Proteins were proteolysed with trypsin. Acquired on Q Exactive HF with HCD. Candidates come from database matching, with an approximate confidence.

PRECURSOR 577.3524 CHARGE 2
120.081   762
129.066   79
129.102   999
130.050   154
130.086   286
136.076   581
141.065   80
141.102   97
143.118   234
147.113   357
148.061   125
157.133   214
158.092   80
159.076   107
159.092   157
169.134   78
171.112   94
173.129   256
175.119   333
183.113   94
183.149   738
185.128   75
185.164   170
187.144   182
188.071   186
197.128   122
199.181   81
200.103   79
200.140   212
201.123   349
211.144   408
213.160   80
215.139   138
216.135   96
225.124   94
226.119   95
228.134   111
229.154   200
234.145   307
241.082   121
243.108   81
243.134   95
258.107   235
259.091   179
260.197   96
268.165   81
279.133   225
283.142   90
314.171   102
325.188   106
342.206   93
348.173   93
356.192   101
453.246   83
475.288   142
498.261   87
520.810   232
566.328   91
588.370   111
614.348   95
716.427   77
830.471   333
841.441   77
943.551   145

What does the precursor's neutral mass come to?
1152.690 Da, which is the difference m/z − 1.00728 multiplied by 2.

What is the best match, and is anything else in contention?
LPINQIAAVSK
Assignment confidence: high

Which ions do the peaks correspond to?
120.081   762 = none
129.066   79 = none
129.102   999 = y1-H2O
130.050   154 = none
130.086   286 = y1-NH3
136.076   581 = none
141.065   80 = none
141.102   97 = none
143.118   234 = none
147.113   357 = y1
148.061   125 = none
157.133   214 = none
158.092   80 = none
159.076   107 = none
159.092   157 = none
169.134   78 = none
171.112   94 = none
173.129   256 = none
175.119   333 = none
183.113   94 = none
183.149   738 = a2
185.128   75 = none
185.164   170 = none
187.144   182 = none
188.071   186 = none
197.128   122 = none
199.181   81 = none
200.103   79 = none
200.140   212 = none
201.123   349 = none
211.144   408 = b2
213.160   80 = none
215.139   138 = none
216.135   96 = y2-H2O
225.124   94 = none
226.119   95 = none
228.134   111 = none
229.154   200 = none
234.145   307 = y2
241.082   121 = none
243.108   81 = none
243.134   95 = none
258.107   235 = none
259.091   179 = none
260.197   96 = none
268.165   81 = none
279.133   225 = none
283.142   90 = none
314.171   102 = none
325.188   106 = internal PIN
342.206   93 = none
348.173   93 = none
356.192   101 = internal INQ
453.246   83 = internal PINQ
475.288   142 = y5
498.261   87 = none
520.810   232 = y10++
566.328   91 = b5
588.370   111 = y6
614.348   95 = none
716.427   77 = y7
830.471   333 = y8
841.441   77 = none
943.551   145 = y9

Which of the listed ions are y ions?
y1, y2, y5, y6, y7, y8, y9 and y10.